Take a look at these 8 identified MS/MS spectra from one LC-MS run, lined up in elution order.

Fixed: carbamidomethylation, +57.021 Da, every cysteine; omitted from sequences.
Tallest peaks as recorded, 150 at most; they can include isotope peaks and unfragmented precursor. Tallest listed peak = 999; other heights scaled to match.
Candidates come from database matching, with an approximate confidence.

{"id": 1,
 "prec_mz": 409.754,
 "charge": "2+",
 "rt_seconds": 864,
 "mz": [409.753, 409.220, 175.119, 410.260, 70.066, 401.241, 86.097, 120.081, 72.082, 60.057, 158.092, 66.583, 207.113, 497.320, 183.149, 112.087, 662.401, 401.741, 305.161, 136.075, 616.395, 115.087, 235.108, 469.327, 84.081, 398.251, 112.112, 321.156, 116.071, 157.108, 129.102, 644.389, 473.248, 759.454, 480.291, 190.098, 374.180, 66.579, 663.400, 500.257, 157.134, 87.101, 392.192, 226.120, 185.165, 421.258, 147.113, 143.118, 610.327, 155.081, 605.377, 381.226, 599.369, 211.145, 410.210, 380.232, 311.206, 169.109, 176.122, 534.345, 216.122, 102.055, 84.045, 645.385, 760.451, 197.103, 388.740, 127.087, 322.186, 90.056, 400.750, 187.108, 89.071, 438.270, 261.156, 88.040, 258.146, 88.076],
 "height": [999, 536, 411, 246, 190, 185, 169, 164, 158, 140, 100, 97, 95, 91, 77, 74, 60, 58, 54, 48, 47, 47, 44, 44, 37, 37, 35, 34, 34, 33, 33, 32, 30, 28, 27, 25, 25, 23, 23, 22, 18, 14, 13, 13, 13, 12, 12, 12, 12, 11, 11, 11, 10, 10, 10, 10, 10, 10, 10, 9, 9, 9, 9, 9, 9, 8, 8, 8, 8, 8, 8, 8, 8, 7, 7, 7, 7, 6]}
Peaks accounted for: y1+ +R = 175.119 | y2+ +F = 322.186 | y3+ +V = 421.258 | y4+ +I = 534.345 | y5+ +A = 605.377 | y6+ +G = 662.401 | b4+ = 398.251 | b5+ +V = 497.320 | b6+ +F = 644.389 | y1-H2O+ = 157.108 | y1-NH3+ = 158.092 | y2-NH3+ = 305.161 | b2-NH3+ = 197.103 | b4-NH3+ = 381.226 | b5-NH3+ = 480.291 | a5+ = 469.327 | a6+ = 616.395 | precursor-H2O++ = 400.750 | precursor-NH3++ = 401.241 | precursor++ = 409.753 | imm. V = 72.082 | imm. L/I = 86.097 | imm. R-NH3 = 112.087 | imm. F = 120.081 | imm. L/I iso1 = 87.101 | y1+ iso1 = 176.122 | precursor-NH3++ iso1 = 401.741 | y6+ iso1 = 663.400
Top candidate: RGAIVFR
Conf.: high
PTMs: none; Share of listed intensity explained: 57%; Protein's organism: Myxococcus xanthus

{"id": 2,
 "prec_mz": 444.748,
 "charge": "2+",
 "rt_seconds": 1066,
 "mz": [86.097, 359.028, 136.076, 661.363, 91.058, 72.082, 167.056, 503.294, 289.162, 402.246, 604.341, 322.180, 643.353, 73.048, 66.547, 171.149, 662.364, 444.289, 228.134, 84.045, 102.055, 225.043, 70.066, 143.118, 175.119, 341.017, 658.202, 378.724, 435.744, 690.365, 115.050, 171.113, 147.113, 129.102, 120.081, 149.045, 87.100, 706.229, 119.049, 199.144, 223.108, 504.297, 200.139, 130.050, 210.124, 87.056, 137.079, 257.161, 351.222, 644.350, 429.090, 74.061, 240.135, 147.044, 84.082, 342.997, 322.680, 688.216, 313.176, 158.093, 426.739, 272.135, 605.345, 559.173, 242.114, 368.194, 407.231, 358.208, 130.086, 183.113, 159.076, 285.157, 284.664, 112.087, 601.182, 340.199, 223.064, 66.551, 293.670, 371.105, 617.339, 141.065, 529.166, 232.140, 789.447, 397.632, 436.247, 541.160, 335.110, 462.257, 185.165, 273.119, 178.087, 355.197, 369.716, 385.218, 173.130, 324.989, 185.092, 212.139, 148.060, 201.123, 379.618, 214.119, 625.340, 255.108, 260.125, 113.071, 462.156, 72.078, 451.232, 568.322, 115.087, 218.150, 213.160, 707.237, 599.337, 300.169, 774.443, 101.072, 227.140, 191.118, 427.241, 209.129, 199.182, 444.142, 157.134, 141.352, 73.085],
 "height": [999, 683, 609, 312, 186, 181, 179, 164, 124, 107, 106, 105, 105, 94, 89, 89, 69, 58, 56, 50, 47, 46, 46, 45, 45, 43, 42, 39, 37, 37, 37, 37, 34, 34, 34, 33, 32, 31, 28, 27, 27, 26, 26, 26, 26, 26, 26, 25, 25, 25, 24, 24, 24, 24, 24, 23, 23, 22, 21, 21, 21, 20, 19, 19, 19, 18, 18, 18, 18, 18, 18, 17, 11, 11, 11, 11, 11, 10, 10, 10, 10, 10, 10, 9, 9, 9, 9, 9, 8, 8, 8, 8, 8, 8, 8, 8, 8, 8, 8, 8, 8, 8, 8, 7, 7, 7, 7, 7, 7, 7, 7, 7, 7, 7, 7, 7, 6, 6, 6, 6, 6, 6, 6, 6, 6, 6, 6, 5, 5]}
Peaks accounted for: y1+ +R = 175.119 | y2+ +G = 232.140 | y3+ +G = 289.162 | y4+ +L = 402.246 | y5+ +T = 503.294 | y6+ +T = 604.341 | y7+ +G = 661.363 | y8+ +L = 774.443 | b2+ +GG = 115.050 | b3+ +L = 228.134 | b4+ +G = 285.157 | y1-NH3+ = 158.093 | y3-NH3+ = 272.135 | y4-NH3+ = 385.218 | y6-H2O++ = 293.670 | y7-H2O+ = 643.353 | y7-H2O++ = 322.180 | y8-H2O++ = 378.724 | y9-H2O++ = 407.231 | b3-H2O+ = 210.124 | b5-H2O+ = 368.194 | a2+ = 87.056 | a3+ = 200.139 | a4+ = 257.161 | precursor-H2O++ = 435.744 | int(GT-H2O) = 141.065 | int(GL-CO) = 143.118 | int(GT) = 159.076 | int(GL) = 171.113 | int(GTT-H2O) = 242.114 | int(GTT) = 260.125 | imm. T = 74.061 | imm. L/I = 86.097 | imm. R-NH3 = 112.087 | imm. L/I iso1 = 87.100 | y7-H2O++ iso1 = 322.680 | precursor-H2O++ iso1 = 436.247 | y5+ iso1 = 504.297 | y6+ iso1 = 605.345 | y7+ iso1 = 662.364
Top candidate: GGLGTTLGGR
Conf.: high
PTMs: none; Share of listed intensity explained: 45%; Protein's organism: Myxococcus xanthus

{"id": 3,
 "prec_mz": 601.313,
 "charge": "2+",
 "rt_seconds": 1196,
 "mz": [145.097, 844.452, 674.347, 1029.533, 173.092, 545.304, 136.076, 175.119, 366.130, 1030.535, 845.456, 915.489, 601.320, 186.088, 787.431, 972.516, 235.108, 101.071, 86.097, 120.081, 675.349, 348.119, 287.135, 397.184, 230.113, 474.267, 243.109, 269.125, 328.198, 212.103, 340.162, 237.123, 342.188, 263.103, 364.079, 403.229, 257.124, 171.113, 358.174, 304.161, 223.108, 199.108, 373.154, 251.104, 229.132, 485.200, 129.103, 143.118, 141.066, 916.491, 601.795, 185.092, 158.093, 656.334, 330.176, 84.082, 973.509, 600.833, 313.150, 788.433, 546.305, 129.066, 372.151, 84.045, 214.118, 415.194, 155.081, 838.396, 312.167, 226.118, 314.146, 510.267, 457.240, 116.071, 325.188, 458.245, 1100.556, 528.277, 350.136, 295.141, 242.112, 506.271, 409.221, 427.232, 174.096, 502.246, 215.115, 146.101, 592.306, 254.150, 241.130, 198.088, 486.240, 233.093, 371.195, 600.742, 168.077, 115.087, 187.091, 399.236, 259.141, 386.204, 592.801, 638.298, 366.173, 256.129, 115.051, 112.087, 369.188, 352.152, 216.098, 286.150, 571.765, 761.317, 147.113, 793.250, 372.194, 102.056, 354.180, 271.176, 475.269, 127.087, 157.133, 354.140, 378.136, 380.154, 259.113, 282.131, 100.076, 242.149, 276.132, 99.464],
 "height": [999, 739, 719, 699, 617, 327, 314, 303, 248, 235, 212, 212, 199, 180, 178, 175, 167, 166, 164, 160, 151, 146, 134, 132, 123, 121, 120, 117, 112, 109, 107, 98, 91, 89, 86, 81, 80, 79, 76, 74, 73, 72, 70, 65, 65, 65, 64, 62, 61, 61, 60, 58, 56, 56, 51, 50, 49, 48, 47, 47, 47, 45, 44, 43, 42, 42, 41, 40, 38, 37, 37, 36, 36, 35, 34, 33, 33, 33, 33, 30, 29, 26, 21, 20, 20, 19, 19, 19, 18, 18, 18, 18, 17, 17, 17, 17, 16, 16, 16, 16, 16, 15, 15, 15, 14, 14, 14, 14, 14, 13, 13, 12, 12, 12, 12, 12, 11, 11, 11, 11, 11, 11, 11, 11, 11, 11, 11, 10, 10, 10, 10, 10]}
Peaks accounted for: y1+ +R = 175.119 | y2+ +E = 304.161 | y3+ +V = 403.229 | y4+ +A = 474.267 | y5+ +A = 545.304 | y6+ +E = 674.347 | y7+ +I = 787.431 | y8+ +G = 844.452 | y9+ +A = 915.489 | y10+ +G = 972.516 | y11+ +G = 1029.533 | b2+ +TA = 173.092 | b3+ +G = 230.113 | b4+ +G = 287.135 | b5+ +A = 358.174 | b6+ +G = 415.194 | b7+ +I = 528.277 | y1-NH3+ = 158.093 | y2-H2O+ = 286.150 | y3-NH3+ = 386.204 | y4-NH3+ = 457.240 | y6-H2O+ = 656.334 | b2-H2O+ = 155.081 | b3-H2O+ = 212.103 | b4-H2O+ = 269.125 | b5-H2O+ = 340.162 | b6-H2O+ = 397.184 | b7-H2O+ = 510.267 | a2+ = 145.097 | a4+ = 259.141 | a5+ = 330.176 | precursor-H2O++ = 592.306 | precursor-NH3++ = 592.801 | int(AG-CO) = 101.071 | int(GG) = 115.051 | int(AG) = 129.066 | int(GI-CO) = 143.118 | int(GI) = 171.113 | int(AGG) = 186.088 | int(AGI) = 242.149 | int(GGAG) = 243.109 | int(AGGA) = 257.124 | int(AGIE) = 371.195 | imm. E-H2O = 84.045 | imm. L/I = 86.097 | imm. E = 102.056 | imm. R-NH3 = 112.087 | a2+ iso1 = 146.101 | b2+ iso1 = 174.096 | int(AGG) iso1 = 187.091 | y4+ iso1 = 475.269 | y5+ iso1 = 546.305 | y6+ iso1 = 675.349 | y7+ iso1 = 788.433 | y8+ iso1 = 845.456 | y9+ iso1 = 916.491 | y11+ iso1 = 1030.535
Top candidate: TAGGAGIEAAVER
Conf.: high
PTMs: none; Share of listed intensity explained: 70%; Protein's organism: Myxococcus xanthus

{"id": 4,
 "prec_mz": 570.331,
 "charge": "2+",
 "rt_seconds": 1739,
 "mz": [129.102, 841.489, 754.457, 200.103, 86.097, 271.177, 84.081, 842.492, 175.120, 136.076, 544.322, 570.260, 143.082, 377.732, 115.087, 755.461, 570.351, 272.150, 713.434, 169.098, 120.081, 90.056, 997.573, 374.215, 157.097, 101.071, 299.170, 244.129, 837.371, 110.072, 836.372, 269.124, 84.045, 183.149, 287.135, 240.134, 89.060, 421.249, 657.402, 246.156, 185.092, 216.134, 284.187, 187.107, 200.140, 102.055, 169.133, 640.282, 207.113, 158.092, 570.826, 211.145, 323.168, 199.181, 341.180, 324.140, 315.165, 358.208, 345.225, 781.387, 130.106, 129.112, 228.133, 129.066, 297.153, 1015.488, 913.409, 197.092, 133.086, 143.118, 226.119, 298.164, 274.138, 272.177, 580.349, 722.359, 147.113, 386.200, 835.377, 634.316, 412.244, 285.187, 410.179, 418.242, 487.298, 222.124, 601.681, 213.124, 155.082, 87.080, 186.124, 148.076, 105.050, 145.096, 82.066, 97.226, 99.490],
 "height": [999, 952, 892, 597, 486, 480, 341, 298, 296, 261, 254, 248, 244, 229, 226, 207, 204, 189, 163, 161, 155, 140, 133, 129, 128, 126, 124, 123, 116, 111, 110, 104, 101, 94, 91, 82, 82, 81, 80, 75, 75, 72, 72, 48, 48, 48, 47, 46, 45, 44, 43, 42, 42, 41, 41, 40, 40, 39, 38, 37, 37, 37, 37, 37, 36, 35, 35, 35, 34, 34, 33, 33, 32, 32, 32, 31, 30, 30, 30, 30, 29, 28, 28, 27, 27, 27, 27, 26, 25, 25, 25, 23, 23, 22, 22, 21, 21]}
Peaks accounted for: y1+ +R = 175.120 | y3+ +AQ = 374.215 | y4+ +I = 487.298 | y5+ +G = 544.322 | y6+ +L = 657.402 | y7+ +P = 754.457 | y7++ = 377.732 | y8+ +S = 841.489 | y8++ = 421.249 | y10+ +GV = 997.573 | b2+ +AA = 143.082 | b3+ +G = 200.103 | b4+ +V = 299.170 | b5+ +S = 386.200 | y1-NH3+ = 158.092 | y8-H2O++ = 412.244 | a2+ = 115.087 | a4+ = 271.177 | a5+ = 358.208 | int(AG) = 129.066 | int(GV-CO) = 129.102 | int(GV) = 157.097 | int(VS-H2O) = 169.098 | int(PL-CO) = 183.149 | int(SP) = 185.092 | int(VS) = 187.107 | int(PL) = 211.145 | int(GVS-H2O) = 226.119 | int(AGV) = 228.133 | int(GVS) = 244.129 | int(AGVS) = 315.165 | int(GVSP) = 341.180 | int(PLGIAQ) = 580.349 | imm. Q-NH3 = 84.045 | imm. L/I = 86.097 | imm. Q = 101.071 | imm. R = 129.112 | int(GV-CO) iso1 = 130.106 | a4+ iso1 = 272.177 | y7+ iso1 = 755.461 | y8+ iso1 = 842.492
Top candidate: AAGVSPLGIAQR
Conf.: high
PTMs: none; Share of listed intensity explained: 68%; Protein's organism: Myxococcus xanthus

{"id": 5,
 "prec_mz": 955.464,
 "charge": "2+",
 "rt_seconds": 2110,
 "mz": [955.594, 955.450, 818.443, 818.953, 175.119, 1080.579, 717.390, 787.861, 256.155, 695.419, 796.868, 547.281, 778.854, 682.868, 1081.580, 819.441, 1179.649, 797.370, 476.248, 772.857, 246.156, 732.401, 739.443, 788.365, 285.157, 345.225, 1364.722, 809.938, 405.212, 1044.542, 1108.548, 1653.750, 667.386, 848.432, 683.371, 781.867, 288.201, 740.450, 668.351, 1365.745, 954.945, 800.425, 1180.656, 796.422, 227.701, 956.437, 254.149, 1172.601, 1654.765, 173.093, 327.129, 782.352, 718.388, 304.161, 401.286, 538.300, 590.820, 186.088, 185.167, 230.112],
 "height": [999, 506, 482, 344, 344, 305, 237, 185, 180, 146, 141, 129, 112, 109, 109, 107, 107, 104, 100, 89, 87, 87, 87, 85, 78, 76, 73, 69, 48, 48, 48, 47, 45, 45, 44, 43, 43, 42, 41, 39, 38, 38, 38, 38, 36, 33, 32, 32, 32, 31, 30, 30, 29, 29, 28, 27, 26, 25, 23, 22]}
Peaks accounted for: y1+ +R = 175.119 | y2+ +E = 304.161 | y3+ +T = 405.212 | y4+ +A = 476.248 | y5+ +A = 547.281 | y7+ +GL = 717.390 | y8+ +M = 848.432 | y10+ +M(ox)L = 1108.548 | y7+ iso1 = 718.388
Top candidate: LSGGGSNTQM(ox)LMGLAATER
Conf.: fairly high
PTMs: oxidation on M10; Share of listed intensity explained: 15%; Protein's organism: Myxococcus xanthus

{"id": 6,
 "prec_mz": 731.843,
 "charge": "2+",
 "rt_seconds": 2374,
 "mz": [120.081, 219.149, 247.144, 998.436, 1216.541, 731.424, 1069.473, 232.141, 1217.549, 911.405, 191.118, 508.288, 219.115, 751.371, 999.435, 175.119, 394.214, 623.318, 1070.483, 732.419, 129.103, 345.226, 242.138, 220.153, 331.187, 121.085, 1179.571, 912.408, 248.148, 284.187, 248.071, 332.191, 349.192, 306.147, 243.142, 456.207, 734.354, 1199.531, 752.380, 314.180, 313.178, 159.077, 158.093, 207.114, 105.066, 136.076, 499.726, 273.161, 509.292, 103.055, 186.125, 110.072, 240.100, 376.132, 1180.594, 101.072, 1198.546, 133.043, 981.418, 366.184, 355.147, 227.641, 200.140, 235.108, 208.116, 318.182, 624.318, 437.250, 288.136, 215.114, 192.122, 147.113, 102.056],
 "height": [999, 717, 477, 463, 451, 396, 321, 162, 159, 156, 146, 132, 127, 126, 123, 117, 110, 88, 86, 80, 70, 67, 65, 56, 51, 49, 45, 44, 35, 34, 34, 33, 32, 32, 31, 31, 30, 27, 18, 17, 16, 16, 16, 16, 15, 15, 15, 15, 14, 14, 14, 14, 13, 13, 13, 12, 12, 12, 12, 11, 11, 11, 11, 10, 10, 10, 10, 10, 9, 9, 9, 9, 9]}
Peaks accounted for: y1+ +R = 175.119 | y2+ +G = 232.141 | y3+ +I = 345.226 | y4+ +Y = 508.288 | y5+ +D = 623.318 | y6+ +Q = 751.371 | y7+ +C = 911.405 | y7++ = 456.207 | y8+ +S = 998.436 | y8++ = 499.726 | y9+ +A = 1069.473 | y10+ +F = 1216.541 | b2+ +FV = 247.144 | b3+ +F = 394.214 | y1-NH3+ = 158.093 | y2-NH3+ = 215.114 | y6-NH3+ = 734.354 | y8-NH3+ = 981.418 | a2+ = 219.149 | int(AS) = 159.077 | int(SC) = 248.071 | int(FAS-H2O) = 288.136 | int(FAS) = 306.147 | int(VFA) = 318.182 | imm. Q = 101.072 | imm. F = 120.081 | imm. C(cam) = 133.043 | imm. Y = 136.076 | imm. F iso1 = 121.085 | a2+ iso1 = 220.153 | b2+ iso1 = 248.148 | y4+ iso1 = 509.292 | y5+ iso1 = 624.318 | y6+ iso1 = 752.380 | y7+ iso1 = 912.408 | y8+ iso1 = 999.435 | y9+ iso1 = 1070.483 | y10+ iso1 = 1217.549
Top candidate: FVFASCQDYIGR
Conf.: high
PTMs: only the fixed ones; Share of listed intensity explained: 79%; Protein's organism: Myxococcus xanthus

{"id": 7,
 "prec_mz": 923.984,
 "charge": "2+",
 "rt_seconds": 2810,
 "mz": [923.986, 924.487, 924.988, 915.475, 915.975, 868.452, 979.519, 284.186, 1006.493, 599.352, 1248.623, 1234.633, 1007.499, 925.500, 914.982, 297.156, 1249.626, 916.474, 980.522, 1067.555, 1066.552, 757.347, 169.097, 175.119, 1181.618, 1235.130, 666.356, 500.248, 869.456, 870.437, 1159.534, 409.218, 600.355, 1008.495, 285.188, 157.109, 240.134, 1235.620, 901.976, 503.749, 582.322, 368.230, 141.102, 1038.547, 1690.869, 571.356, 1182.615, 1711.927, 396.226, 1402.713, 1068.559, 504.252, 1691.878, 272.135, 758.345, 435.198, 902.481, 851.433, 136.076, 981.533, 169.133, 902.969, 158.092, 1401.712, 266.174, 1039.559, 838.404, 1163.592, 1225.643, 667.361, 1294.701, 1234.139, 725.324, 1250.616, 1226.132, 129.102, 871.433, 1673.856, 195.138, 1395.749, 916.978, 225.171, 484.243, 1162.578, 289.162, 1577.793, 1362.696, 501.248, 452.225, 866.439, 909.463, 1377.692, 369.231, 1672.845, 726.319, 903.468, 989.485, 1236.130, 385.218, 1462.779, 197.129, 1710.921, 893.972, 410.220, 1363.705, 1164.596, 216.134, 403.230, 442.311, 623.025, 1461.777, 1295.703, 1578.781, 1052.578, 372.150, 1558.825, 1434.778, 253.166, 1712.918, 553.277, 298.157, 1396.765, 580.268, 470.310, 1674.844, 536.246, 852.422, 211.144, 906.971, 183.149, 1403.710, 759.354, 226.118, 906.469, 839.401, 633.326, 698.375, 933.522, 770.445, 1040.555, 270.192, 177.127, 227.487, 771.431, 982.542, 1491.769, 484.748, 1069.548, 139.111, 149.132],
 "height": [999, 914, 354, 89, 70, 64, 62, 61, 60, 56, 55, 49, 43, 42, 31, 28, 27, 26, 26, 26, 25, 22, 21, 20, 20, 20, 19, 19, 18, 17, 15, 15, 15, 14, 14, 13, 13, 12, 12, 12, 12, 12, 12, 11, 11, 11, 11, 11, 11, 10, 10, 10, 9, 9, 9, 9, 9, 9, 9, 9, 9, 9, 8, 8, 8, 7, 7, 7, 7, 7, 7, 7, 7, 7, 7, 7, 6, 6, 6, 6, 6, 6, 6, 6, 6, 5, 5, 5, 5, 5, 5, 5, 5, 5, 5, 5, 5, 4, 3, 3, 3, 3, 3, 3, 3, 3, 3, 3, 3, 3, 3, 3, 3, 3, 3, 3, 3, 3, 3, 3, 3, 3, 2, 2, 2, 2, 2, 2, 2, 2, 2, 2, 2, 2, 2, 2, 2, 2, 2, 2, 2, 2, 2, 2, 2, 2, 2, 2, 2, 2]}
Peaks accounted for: y1+ +R = 175.119 | y3+ +GG = 289.162 | y4+ +Y = 452.225 | y5+ +T = 553.277 | y6+ +L = 666.356 | y8+ +AE = 866.439 | y9+ +L = 979.519 | y12+ +PGD = 1248.623 | y15+ +SLE = 1577.793 | y16+ +L = 1690.869 | b2+ +RL = 270.192 | b4+ +SL = 470.310 | b5+ +E = 599.352 | b8+ +PGD = 868.452 | b10+ +LA = 1052.578 | b11+ +E = 1181.618 | b12+ +L = 1294.701 | b13+ +T = 1395.749 | b13++ = 698.375 | b14+ +Y = 1558.825 | b16+ +GG = 1672.845 | y1-H2O+ = 157.109 | y1-NH3+ = 158.092 | y3-NH3+ = 272.135 | y4-NH3+ = 435.198 | y5-NH3+ = 536.246 | b2-NH3+ = 253.166 | b5-NH3+ = 582.322 | b8-NH3+ = 851.433 | a4+ = 442.311 | a5+ = 571.356 | precursor-H2O++ = 914.982 | precursor-NH3++ = 915.475 | precursor++ = 923.986 | imm. Y = 136.076 | b5+ iso1 = 600.355 | y6+ iso1 = 667.361 | b8+ iso1 = 869.456 | precursor-NH3++ iso1 = 915.975 | precursor-NH3++ iso2 = 916.474 | precursor-NH3++ iso3 = 916.978 | precursor++ iso1 = 924.487 | precursor++ iso2 = 924.988 | y9+ iso1 = 980.522 | y9+ iso2 = 981.533 | y9+ iso3 = 982.542 | b11+ iso1 = 1182.615 | y12+ iso1 = 1249.626 | b12+ iso1 = 1295.703 | b13+ iso1 = 1396.765 | b16+ iso1 = 1673.856 | y16+ iso1 = 1691.878
Top candidate: RLSLEPGDLAELTYGGR
Conf.: high
PTMs: none; Share of listed intensity explained: 77%; Protein's organism: Myxococcus xanthus

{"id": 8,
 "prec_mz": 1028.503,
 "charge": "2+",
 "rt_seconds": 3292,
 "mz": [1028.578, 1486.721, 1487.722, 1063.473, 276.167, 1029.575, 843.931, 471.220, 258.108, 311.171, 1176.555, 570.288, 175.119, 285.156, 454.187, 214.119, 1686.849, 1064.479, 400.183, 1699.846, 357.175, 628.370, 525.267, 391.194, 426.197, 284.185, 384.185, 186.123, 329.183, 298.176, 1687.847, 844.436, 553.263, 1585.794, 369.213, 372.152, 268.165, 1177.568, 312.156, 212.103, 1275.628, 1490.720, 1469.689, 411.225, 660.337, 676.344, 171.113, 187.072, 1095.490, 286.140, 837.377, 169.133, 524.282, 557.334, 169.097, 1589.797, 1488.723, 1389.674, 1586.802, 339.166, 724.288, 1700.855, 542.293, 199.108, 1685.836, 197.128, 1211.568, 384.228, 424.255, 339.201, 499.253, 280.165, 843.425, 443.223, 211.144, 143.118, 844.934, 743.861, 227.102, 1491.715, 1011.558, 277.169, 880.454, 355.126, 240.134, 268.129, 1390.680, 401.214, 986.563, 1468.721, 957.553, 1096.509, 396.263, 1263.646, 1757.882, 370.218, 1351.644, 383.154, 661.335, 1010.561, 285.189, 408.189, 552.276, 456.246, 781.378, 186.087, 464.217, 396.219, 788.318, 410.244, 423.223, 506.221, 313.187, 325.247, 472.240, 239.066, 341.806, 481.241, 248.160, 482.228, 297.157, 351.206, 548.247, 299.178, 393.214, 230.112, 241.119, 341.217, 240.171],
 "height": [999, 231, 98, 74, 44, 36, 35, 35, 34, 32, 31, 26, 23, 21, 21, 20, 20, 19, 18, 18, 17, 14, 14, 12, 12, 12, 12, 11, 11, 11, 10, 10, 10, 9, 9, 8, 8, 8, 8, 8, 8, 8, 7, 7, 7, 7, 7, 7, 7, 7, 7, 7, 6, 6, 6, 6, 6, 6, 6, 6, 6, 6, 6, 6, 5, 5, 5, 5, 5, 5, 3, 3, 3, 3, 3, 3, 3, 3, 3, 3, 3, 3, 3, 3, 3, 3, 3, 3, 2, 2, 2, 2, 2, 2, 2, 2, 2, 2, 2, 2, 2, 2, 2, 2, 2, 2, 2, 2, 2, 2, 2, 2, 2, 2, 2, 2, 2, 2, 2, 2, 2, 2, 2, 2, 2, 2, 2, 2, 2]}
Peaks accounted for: y1+ +R = 175.119 | y2+ +T = 276.167 | y3+ +D = 391.194 | y4+ +D = 506.221 | y6+ +SM = 724.288 | y7+ +L = 837.377 | y9+ +PE = 1063.473 | y10+ +L = 1176.555 | y11+ +V = 1275.628 | y12+ +N = 1389.674 | y13+ +P = 1486.721 | y13++ = 743.861 | y14+ +V = 1585.794 | y15+ +N = 1699.846 | b2+ +AD = 187.072 | b3+ +A = 258.108 | b4+ +V = 357.175 | b5+ +N = 471.220 | b6+ +V = 570.288 | b8+ +PN = 781.378 | b9+ +V = 880.454 | y13-H2O+ = 1468.721 | y13-NH3+ = 1469.689 | b4-H2O+ = 339.166 | b6-H2O+ = 552.276 | b6-NH3+ = 553.263 | a3+ = 230.112 | a4+ = 329.183 | a5+ = 443.223 | a6+ = 542.293 | int(AV-CO) = 143.118 | int(VP-CO) = 169.133 | int(AV) = 171.113 | int(VN-CO) = 186.123 | int(VP) = 197.128 | int(PE-CO) = 199.108 | int(LP) = 211.144 | int(PN) = 212.103 | int(VN) = 214.119 | int(PE) = 227.102 | int(AVN) = 285.156 | int(DAV) = 286.140 | int(NVP) = 311.171 | int(VNV) = 313.187 | int(DAVN) = 400.183 | int(PNVL) = 424.255 | y2+ iso1 = 277.169 | y9+ iso1 = 1064.479 | y10+ iso1 = 1177.568 | y12+ iso1 = 1390.680 | y13+ iso1 = 1487.722 | y13+ iso2 = 1488.723 | y14+ iso1 = 1586.802 | y15+ iso1 = 1700.855
Top candidate: ADAVNVPNVLPELSMDDTR
Conf.: high
PTMs: none; Share of listed intensity explained: 40%; Protein's organism: Myxococcus xanthus

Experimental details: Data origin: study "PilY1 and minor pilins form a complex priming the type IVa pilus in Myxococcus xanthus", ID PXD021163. Sample source (organism): Myxococcus xanthus DK 1622. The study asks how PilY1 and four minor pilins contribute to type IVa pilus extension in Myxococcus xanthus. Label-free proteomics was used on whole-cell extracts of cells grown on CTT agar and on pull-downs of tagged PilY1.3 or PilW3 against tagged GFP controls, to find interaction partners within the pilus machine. Sample conditions: strain: DK1622 derivative. Proteolysis was carried out with trypsin. The instrument was Q Exactive.